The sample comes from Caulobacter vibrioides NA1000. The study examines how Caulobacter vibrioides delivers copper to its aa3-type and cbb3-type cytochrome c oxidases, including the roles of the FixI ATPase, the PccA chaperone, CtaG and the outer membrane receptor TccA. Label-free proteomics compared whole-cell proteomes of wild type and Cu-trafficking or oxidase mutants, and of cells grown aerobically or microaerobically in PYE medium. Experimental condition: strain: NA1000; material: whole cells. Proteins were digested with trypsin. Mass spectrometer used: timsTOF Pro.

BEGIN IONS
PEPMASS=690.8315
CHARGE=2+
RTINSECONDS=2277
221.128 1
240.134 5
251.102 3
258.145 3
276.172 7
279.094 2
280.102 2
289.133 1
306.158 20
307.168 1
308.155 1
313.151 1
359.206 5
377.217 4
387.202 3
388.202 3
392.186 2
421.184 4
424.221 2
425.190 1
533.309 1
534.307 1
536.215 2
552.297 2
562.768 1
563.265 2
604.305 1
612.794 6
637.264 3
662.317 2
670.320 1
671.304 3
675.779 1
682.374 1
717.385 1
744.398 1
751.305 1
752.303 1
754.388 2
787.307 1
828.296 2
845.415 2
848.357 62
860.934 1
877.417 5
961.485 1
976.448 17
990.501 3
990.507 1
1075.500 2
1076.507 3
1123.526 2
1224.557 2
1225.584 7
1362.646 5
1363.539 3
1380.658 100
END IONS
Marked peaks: 306.16 = y2 +MR, 421.18 = y3 +D, 536.22 = y4 +D, 637.26 = y5 +T, 751.31 = y6 +N, 848.36 = y7 +P, 976.45 = y8 +K, 1123.53 = y9 +F, 1224.56 = y10 +T, 612.79 = y10²⁺, 662.32 = y11²⁺ +V, 258.15 = b3 +GVT, 533.31 = b5 +FK, 744.40 = b7 +PN, 1075.50 = b10 +TDD, 289.13 = y2-NH3, 240.13 = b3-H2O, 387.20 = b4-H2O, 307.17 = b6-NH3²⁺, 1380.66 = parent, 276.17 = int(FK), 313.15 = int(PNT), 359.21 = int(TFK-H2O), 377.22 = int(TFK)
Candidates: {"GVTFKPNTDDMR": "99%"}
Modified residues: none
Monoisotopic mass: 1379.6503 Da
Precursor mass error: -1.4 ppm
Intensity explained: 78%
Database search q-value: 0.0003
Measured neutral mass: 1379.648 Da
Peptide ends: one end was not made by the enzyme
Order not shown by the fragments: M11-R12